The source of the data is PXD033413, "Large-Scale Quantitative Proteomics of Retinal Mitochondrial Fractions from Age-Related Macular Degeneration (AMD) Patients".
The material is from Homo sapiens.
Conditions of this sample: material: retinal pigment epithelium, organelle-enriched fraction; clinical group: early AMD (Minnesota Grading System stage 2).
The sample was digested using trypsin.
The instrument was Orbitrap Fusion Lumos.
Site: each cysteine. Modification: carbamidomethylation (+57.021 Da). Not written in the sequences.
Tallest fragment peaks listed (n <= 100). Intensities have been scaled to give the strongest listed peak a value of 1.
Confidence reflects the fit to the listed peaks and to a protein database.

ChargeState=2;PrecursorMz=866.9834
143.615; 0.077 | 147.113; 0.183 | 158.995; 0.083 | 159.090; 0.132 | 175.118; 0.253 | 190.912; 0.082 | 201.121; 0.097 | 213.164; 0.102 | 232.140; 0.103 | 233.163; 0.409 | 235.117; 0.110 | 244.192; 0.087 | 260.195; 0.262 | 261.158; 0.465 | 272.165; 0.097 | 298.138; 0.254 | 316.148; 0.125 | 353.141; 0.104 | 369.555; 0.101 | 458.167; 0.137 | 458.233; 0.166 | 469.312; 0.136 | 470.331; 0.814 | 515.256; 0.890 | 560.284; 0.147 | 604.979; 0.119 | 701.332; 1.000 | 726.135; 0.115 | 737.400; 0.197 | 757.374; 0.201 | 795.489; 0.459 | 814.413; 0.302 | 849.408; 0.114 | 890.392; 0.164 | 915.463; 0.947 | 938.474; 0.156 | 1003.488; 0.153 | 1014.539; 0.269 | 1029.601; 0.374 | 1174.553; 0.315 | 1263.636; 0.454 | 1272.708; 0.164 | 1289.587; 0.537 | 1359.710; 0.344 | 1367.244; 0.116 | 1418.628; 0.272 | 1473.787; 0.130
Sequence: FLISDQPHPIDPLLK
Confidence in the match: 0.99
Competing matches: none
Formula: C82H129N19O22; Monoisotopic mass: 1731.9560 Da; Precursor mass error: -2.1 ppm; Source protein: Cullin-associated NEDD8-dissociated protein 2 (CAND2, O75155); Position in protein: 996-1010; Taxon: Homo sapiens; Precursor neutral mass: 1731.952 Da; Order not fixed by the main ion series: F1-L2, D5-Q6, P7-H8, P9-D11, P12-L13
Peak assignments: 147.113 is y1, 233.163 is a2, 260.195 is y2, 261.158 is b2, 470.331 is y4, 560.284 is int. PHPID, 737.400 is b13++, 795.489 is y7, 938.474 is b8, 1029.601 is y9, 1263.636 is b11, 1272.708 is y11, 1359.710 is y12, 1473.787 is b13
Probably co-isolated: DSLEDCVTIWGPEGR, 2+, precursor 867.39. Ions: 175.118 is y1, 232.140 is y2, 316.148 is b3, 458.233 is y4, 515.256 is y5, 701.332 is y6, 814.413 is y7, 915.463 is y8, 1014.539 is y9, 1289.587 is y11, 1418.628 is y12